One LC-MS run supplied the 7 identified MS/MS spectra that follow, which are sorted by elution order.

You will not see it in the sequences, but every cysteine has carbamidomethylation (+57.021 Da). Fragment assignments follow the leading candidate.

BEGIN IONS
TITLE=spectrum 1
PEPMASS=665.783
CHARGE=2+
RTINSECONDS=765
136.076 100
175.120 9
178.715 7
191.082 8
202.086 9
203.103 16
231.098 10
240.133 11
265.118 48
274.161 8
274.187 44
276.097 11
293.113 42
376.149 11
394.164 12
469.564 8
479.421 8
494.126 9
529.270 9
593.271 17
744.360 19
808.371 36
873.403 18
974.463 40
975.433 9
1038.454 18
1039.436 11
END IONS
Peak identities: y1+ = 175.120 | y2+ = 274.187 | y5+ = 593.271 | y8+ = 808.371 | y10+ = 1038.454 | b2+ = 293.113 | b3+ = 394.164 | y5-CH4SO+ = 529.270 | y8-CH4SO+ = 744.360 | y9-CH4SO+ = 873.403 | y10-CH4SO+ = 974.463 | b3-H2O+ = 376.149 | a2+ = 265.118 | int ET-CO = 203.103 | int ET = 231.098 | immonium Y = 136.076
Possible sequences:
1) YETEGSAGM[Oxidation]DVR [0.99]
Mods: oxidation on M9
Bonds covered: 6 of 11
Measured neutral mass: 1329.551 Da

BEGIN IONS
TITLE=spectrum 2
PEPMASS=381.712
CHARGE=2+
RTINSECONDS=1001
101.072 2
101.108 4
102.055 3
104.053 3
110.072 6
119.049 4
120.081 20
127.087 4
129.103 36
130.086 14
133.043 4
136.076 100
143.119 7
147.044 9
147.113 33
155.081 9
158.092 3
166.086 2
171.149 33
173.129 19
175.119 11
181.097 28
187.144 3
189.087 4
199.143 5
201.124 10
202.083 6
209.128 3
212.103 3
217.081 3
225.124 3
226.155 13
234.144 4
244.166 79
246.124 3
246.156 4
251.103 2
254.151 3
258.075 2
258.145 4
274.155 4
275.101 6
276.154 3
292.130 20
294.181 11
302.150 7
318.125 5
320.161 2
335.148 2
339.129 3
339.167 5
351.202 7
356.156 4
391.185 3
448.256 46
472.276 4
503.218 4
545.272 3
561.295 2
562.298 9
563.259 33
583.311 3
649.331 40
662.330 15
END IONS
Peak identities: y1+ = 147.113 | y2+ = 294.181 | y3+ = 351.202 | y4+ = 448.256 | y5+ = 562.298 | y6+ = 649.331 | b2+ = 201.124 | y1-H2O+ = 129.103 | y1-NH3+ = 130.086 | y5-NH3+ = 545.272 | a2+ = 173.129 | int PGF = 302.150 | int SNPG = 356.156 | immonium K = 101.108 | immonium F = 120.081
Possible sequences:
1) ISNPGFK [0.99]
Mods: none
Bonds covered: 6 of 6
Measured neutral mass: 761.409 Da

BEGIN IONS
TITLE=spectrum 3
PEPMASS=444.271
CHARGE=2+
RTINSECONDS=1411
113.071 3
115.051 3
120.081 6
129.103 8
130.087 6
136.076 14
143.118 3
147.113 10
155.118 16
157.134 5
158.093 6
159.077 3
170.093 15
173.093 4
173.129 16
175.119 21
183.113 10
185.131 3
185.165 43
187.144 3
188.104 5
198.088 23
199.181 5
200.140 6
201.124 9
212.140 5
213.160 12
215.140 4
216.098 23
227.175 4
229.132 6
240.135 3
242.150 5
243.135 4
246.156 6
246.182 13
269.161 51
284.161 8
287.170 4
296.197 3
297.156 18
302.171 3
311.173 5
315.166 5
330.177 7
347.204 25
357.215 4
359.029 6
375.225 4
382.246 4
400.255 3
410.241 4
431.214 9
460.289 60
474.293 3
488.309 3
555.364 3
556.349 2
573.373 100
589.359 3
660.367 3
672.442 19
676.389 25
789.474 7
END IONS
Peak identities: y1+ = 175.119 | y2+ = 246.156 | y3+ = 347.204 | y4+ = 460.289 | y5+ = 573.373 | y6+ = 672.442 | b2+ = 115.051 | b3+ = 216.098 | b4+ = 315.166 | y1-NH3+ = 158.093 | y2-NH3+ = 229.132 | y3-NH3+ = 330.177 | y5-H2O+ = 555.364 | y5-NH3+ = 556.349 | b3-H2O+ = 198.088 | b4-H2O+ = 297.156 | b5-H2O+ = 410.241 | a3+ = 188.104 | a4+ = 287.170 | int GT = 159.077 | int TA = 173.093 | int TV-CO = 173.129 | int TV-H2O = 183.113 | int VL-CO = 185.165 | int LT-CO = 187.144 | int LL-CO = 199.181 | int TV = 201.124 | int VL = 213.160 | int LT = 215.140 | int LL = 227.175
Possible sequences:
1) GGTVLLTAR [0.99]
Mods: none
Bonds covered: 7 of 8
Measured neutral mass: 886.527 Da

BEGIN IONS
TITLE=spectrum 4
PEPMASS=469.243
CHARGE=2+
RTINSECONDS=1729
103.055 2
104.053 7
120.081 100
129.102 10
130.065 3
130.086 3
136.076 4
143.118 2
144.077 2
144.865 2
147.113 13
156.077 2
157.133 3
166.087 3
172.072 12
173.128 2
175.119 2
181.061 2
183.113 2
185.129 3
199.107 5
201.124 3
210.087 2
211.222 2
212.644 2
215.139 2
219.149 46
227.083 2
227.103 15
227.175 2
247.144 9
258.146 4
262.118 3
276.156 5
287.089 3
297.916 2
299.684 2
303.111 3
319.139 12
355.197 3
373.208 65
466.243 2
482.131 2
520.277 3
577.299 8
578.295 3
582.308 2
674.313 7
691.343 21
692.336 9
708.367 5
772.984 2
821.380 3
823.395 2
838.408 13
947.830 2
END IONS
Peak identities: y1+ = 147.113 | y2+ = 276.156 | y3+ = 373.208 | y4+ = 520.277 | y5+ = 577.299 | y6+ = 691.343 | y7+ = 838.408 | b2+ = 247.144 | y1-H2O+ = 129.102 | y1-NH3+ = 130.086 | y2-H2O+ = 258.146 | y3-H2O+ = 355.197 | y6-NH3+ = 674.313 | y7-NH3+ = 821.380 | a2+ = 219.149 | int NG-CO = 144.077 | int NG = 172.072 | int PE-CO = 199.107 | int PE = 227.103 | int FN = 262.118 | int FNG = 319.139 | immonium F = 120.081
Possible sequences:
1) VFNGFPEK [0.99]
Mods: none
Bonds covered: 7 of 7
Measured neutral mass: 936.471 Da

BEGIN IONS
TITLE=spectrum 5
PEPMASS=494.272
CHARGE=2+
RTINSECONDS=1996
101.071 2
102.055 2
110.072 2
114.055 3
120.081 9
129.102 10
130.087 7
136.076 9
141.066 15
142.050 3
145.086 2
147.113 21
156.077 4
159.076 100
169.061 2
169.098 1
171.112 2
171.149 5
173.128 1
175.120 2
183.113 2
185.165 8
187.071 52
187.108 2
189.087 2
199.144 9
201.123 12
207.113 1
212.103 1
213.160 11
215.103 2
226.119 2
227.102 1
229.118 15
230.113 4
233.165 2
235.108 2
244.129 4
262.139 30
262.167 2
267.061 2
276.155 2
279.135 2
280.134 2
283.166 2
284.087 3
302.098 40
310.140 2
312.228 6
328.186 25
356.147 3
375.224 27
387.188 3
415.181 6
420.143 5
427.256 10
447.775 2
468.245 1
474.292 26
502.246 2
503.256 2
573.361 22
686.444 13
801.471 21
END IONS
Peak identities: y1+ = 147.113 | y2+ = 262.139 | y3+ = 375.224 | y4+ = 474.292 | y5+ = 573.361 | y6+ = 686.444 | y7+ = 801.471 | b2+ = 187.071 | b3+ = 302.098 | b4+ = 415.181 | y1-H2O+ = 129.102 | y1-NH3+ = 130.087 | y2-H2O+ = 244.129 | b2-H2O+ = 169.061 | b3-H2O+ = 284.087 | a2+ = 159.076 | a4+ = 387.188 | int VV-CO = 171.149 | int LV-CO = 185.165 | int VV = 199.144 | int DL-CO = 201.123 | int LV = 213.160 | int DL = 229.118 | int LVV = 312.228 | int DLV = 328.186 | int DLVV = 427.256
Possible sequences:
1) DADLVVLDK [0.99]
Mods: none
Bonds covered: 7 of 8
Measured neutral mass: 986.529 Da

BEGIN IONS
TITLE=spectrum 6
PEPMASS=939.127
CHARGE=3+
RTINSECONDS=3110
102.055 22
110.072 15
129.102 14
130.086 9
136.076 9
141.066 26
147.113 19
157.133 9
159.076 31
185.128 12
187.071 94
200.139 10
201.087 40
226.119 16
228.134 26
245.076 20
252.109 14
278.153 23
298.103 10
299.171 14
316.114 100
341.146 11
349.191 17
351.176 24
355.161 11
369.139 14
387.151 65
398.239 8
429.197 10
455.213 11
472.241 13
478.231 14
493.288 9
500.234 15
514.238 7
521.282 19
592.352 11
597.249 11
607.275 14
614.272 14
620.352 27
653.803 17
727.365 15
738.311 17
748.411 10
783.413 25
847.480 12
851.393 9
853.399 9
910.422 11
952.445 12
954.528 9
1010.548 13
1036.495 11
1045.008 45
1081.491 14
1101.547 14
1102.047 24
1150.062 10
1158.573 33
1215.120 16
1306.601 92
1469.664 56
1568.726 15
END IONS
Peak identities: y1+ = 147.113 | y2+ = 278.153 | y3+ = 349.191 | y4+ = 478.231 | y5+ = 607.275 | y6+ = 738.311 | y7+ = 851.393 | y8+ = 952.445 | y9+ = 1081.491 | y11+ = 1306.601 | y11++ = 653.803 | y12+ = 1469.664 | y13+ = 1568.726 | y14++ = 853.399 | y15++ = 910.422 | y18++ = 1045.008 | y19++ = 1101.547 | y20++ = 1158.573 | y21++ = 1215.120 | b2+ = 187.071 | b3+ = 316.114 | b4+ = 387.151 | b5+ = 500.234 | b6+ = 614.272 | b7+ = 727.365 | y1-H2O+ = 129.102 | y1-NH3+ = 130.086 | y18-NH3++ = 1036.495 | y20-NH3++ = 1150.062 | b3-H2O+ = 298.103 | b4-H2O+ = 369.139 | b6-NH3+ = 597.249 | a2+ = 159.076 | a5+ = 472.241 | int AL-CO = 157.133 | int AL = 185.128 | int LN-CO = 200.139 | int EA = 201.087 | int PQ = 226.119 | int LN = 228.134 | int DE = 245.076 | int NH = 252.109 | int ALN = 299.171 | int VNH = 351.176 | int PQE = 355.161 | int LNIG = 398.239 | int DEAL = 429.197 | int NHVY = 514.238 | immonium E = 102.055 | immonium H = 110.072 | immonium Y = 136.076 | y19++ M+1 = 1102.047
Possible sequences:
1) ADEALNIGLVNHVYPQETLMEEAMK [0.99]
Mods: none
Bonds covered: 20 of 24
Measured neutral mass: 2814.359 Da

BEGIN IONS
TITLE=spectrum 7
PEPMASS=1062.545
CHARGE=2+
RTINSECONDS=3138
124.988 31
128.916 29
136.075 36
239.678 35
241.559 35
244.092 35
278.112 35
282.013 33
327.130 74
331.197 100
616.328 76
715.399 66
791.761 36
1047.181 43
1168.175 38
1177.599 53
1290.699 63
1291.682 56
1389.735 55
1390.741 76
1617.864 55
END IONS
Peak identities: y3+ = 331.197 | y6+ = 616.328 | y7+ = 715.399 | y11+ = 1177.599 | y12+ = 1290.699 | y13+ = 1389.735 | b2+ = 244.092 | b3-H2O+ = 327.130 | int YN = 278.112 | immonium Y = 136.075 | y13+ M+1 = 1390.741
Possible sequences:
1) ENTYNIVLDYLAVGLDPSK [0.90]
Mods: none
Bonds covered: 7 of 18
Measured neutral mass: 2123.075 Da

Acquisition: Protease for the digest: trypsin. Instrument = Q Exactive HF; fragmentation = HCD.